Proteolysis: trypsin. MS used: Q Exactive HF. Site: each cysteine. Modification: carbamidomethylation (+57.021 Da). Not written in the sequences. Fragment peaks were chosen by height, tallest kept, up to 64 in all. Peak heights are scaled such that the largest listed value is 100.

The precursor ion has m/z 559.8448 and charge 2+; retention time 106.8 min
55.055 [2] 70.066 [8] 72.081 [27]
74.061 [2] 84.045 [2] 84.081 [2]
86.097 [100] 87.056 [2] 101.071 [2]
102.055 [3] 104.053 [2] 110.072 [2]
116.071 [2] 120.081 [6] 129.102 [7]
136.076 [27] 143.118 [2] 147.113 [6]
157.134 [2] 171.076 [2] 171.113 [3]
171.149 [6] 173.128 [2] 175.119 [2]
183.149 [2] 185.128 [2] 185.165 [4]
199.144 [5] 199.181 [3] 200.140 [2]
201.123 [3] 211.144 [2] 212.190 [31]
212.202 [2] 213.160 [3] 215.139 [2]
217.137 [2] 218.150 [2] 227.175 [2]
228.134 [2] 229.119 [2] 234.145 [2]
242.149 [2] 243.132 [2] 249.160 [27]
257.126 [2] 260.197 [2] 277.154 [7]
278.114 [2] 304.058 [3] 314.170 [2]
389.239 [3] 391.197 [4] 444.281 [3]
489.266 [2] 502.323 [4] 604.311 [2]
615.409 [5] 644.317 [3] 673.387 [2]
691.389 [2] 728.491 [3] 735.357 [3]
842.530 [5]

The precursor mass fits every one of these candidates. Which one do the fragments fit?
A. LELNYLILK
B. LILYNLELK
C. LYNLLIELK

C - LYNLLIELK.

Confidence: 99%
Marked peaks:
147.113  y1
260.197  y2
389.239  y3
502.323  y4
615.409  y5
728.491  y6
842.530  y7
277.154  b2
391.197  b3
129.102  y1-H2O
249.160  a2
199.181  int. LL-CO
200.140  int. NL-CO
215.139  int. IE-CO
227.175  int. LL
228.134  int. NL
243.132  int. IE
278.114  int. YN
84.045  immonium E-H2O
84.081  immonium K-NH3
86.097  immonium L/I
87.056  immonium N
102.055  immonium E
136.076  immonium Y